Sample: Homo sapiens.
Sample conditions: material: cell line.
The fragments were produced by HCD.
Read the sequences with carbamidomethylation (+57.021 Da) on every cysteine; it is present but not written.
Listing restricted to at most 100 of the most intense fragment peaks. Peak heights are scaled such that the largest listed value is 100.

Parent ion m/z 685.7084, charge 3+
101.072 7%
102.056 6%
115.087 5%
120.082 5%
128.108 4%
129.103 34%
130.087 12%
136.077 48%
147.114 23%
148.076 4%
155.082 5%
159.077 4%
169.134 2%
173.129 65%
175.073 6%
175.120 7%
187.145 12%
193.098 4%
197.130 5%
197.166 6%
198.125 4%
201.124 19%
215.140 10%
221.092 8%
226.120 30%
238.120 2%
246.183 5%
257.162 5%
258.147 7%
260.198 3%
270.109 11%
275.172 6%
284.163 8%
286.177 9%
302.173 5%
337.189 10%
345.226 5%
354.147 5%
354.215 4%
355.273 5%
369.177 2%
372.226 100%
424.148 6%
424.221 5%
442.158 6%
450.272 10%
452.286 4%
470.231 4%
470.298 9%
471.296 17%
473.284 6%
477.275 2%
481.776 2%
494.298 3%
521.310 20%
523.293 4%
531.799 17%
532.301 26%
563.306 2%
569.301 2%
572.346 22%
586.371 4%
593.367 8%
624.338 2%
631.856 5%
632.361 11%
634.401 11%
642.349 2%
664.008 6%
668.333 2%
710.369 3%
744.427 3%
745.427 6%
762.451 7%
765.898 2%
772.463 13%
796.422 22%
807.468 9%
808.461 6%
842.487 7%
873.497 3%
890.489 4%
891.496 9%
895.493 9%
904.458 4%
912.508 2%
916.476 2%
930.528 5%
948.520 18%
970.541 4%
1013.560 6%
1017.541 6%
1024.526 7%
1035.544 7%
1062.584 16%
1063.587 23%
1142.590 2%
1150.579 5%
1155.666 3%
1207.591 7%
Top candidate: KLLN[+0.9840]GPGDVETGTSITVPQK
Assignment confidence: 99%
Chemical formula: C89H151N23O32
Error: +6.7 ppm
Bonds covered: 13 of 19
From protein: Putative divalent cation/proton antiporter TMEM165 (TMEM165, Q9HC07)
Measured neutral mass: 2054.103 Da
Stretches of unproven order: K1-L3, G5-D8, S14-I15
Annotated peaks: 101.072: immonium Q, 102.056: immonium E, 129.103: y1-H2O, 130.087: y1-NH3, 147.114: y1, 169.134: b3-H2O++, 257.162: y2-H2O, 258.147: y2-NH3, 270.109: internal N[+0.9840]GP, 275.172: y2, 284.163: internal TSI-H2O, 302.173: internal TSI, 354.215: y3-H2O, 355.273: b3, 369.177: internal PGDV, 372.226: y3, 452.286: b4-H2O, 470.298: b4, 471.296: y4, 572.346: y5, 772.463: y7, 796.422: b8, 873.497: y8, 895.493: b9, 912.508: y9-H2O, 930.528: y9, 1013.560: y10-H2O, 1024.526: b10